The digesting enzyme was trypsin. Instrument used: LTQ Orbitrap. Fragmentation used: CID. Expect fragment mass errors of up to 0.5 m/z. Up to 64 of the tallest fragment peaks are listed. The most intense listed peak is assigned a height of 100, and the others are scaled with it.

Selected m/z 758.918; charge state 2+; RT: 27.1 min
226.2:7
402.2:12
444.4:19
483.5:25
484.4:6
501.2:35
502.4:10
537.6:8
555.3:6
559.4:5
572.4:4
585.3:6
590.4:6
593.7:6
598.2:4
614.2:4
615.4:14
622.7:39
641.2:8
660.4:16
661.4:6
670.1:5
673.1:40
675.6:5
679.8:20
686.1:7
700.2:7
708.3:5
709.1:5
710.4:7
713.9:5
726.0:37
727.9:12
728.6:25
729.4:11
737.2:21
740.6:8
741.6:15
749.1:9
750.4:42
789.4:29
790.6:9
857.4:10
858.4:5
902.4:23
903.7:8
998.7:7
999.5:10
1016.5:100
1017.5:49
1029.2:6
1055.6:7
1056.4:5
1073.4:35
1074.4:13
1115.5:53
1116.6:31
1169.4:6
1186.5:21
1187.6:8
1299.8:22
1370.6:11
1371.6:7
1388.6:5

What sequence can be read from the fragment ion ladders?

Precursor neutral mass is 1515.821 Da (m/z 758.918, charge state 2+).

y-ion series, C-terminus onward, starting at 19.018 (water plus a proton):
y ion 444.4: +425.4 = a gap of unknown composition
y ion 559.4: +115.0 = D
y ion 660.4: +101.0 = T
y ion 789.4: +129.0 = E
y ion 902.4: +113.0 = L/I
y ion 1016.5: +114.1 = N
y ion 1115.5: +99.0 = V
Gap from the last y ion to MH+: 401.3 = a gap of unknown composition

b ions: N-terminus first, starting mass one proton (1.007):
b ion 402.2: +401.2 = a gap of unknown composition
b ion 501.2: +99.0 = V
b ion 615.4: +114.2 = N
b ion 728.6: +113.2 = L/I
b ion 857.4: +128.8 = E
b ion 1073.4: +216.0 = a mass that would fit D + T, or E + S
b ion 1186.5: +113.1 = L/I
b ion 1299.8: +113.3 = L/I
b ion 1370.6: +70.8 = A
Taking water and the last b ion from MH+ leaves 128.2 = K/Q

Reading, N- to C-terminus: (401.2 Da)VNLETDLLA(K/Q) (unresolved stretches are given as masses). L is written for L/I.

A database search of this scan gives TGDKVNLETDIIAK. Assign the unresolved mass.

Gap 401.2 -> TGDK (401.191)
Its calculated mass is 1515.814 Da, and the precursor gives 1515.821.

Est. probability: 99%
Peak labels:
| m/z | ion |
|---|---|
| 402.2 | b4 |
| 444.4 | y4 |
| 501.2 | b5 |
| 502.4 | b5 iso1 |
| 559.4 | y5 |
| 598.2 | b6-NH3 |
| 615.4 | b6 |
| 622.7 | y11^2+ |
| 660.4 | y6 |
| 661.4 | y6 iso1 |
| 679.8 | y12^2+ |
| 708.3 | y13^2+ |
| 710.4 | b7-H2O |
| 728.6 | b7 |
| 729.4 | b7 iso1 |
| 750.4 | prec-H2O^2+ |
| 789.4 | y7 |
| 857.4 | b8 |
| 858.4 | b8 iso1 |
| 902.4 | y8 |
| 998.7 | y9-H2O |
| 999.5 | y9-NH3 |
| 1016.5 | y9 |
| 1017.5 | y9 iso1 |
| 1055.6 | b10-H2O |
| 1073.4 | b10 |
| 1074.4 | b10 iso1 |
| 1115.5 | y10 |
| 1116.6 | y10 iso1 |
| 1186.5 | b11 |
| 1187.6 | b11 iso1 |
| 1299.8 | b12 |
| 1370.6 | b13 |
| 1371.6 | b13 iso1 |